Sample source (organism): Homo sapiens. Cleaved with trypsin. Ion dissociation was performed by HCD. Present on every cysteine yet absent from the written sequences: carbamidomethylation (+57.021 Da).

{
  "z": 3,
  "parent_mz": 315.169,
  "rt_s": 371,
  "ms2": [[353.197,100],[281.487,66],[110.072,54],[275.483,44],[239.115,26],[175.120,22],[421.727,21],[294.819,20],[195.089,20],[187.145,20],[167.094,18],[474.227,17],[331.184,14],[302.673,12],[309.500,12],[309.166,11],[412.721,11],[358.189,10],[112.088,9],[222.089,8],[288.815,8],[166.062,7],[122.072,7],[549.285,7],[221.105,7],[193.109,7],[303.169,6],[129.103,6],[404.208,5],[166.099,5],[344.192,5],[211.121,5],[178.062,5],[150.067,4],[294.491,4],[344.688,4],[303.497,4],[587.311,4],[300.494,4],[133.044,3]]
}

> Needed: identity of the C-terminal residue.
Arginine, R.

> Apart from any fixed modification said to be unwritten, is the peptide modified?
No modification to report.

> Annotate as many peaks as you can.
175.120 y1
302.673 y4²⁺
353.197 y5²⁺
421.727 y6²⁺
281.487 y6³⁺
239.115 b2
474.227 y3-NH3
587.311 y4-NH3
344.192 y5-H2O²⁺
412.721 y6-H2O²⁺
221.105 b2-H2O
211.121 a2
309.166 parent-H2O³⁺
110.072 imm H
112.088 imm R-NH3
133.044 imm C(cam)
309.500 parent-H2O³⁺ iso1

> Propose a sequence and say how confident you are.
#1 THTLCRR - 95%